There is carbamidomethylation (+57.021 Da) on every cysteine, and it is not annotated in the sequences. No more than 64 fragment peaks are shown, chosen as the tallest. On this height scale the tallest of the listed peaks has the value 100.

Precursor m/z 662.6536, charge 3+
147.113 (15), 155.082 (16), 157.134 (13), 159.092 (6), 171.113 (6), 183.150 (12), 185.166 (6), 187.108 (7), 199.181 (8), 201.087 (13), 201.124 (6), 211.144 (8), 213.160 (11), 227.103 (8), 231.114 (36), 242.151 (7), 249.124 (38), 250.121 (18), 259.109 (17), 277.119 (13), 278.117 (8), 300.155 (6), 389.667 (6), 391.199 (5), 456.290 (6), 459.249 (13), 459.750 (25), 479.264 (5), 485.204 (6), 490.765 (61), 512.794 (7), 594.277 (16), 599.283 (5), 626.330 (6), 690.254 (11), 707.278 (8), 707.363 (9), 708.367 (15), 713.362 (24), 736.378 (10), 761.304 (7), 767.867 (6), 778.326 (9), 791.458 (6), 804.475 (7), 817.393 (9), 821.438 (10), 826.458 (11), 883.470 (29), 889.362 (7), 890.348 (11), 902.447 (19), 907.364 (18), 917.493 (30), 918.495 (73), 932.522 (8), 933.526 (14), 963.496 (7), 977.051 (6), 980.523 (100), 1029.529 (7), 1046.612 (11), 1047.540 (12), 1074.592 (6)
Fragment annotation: 147.113 (y1), 479.264 (y4), 626.330 (y5), 713.362 (y6), 826.458 (y7), 883.470 (y8), 980.523 (y9), 490.765 (y9++), 707.278 (b7), 778.326 (b8), 907.364 (b9), 201.124 (y2-NH3), 963.496 (y9-NH3), 690.254 (b7-NH3), 761.304 (b8-NH3), 889.362 (b9-H2O), 890.348 (b9-NH3), 242.151 (internal-GLA), 300.155 (internal-AEV)
Peptide candidates: {"SMM[Oxidation]NGGLAEVPGLSFNFAK": "low", "SM[Oxidation]MNGGLAEVPGLSFNFAK": "very low"}
Positional isomers that this scan does not fully resolve.
Species: Mus musculus | Observed mass: 1984.939 Da

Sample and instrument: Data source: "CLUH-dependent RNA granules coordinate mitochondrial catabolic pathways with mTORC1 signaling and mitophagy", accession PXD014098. Species: Mus musculus. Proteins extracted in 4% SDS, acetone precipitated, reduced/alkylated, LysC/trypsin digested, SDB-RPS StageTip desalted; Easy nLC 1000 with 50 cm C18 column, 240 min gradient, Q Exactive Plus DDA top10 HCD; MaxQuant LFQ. Experimental condition: material: primary hepatocytes; genotype: liver-specific Cluh knockout. Peptides were generated by digestion with trypsin. Fragmentation technique: HCD.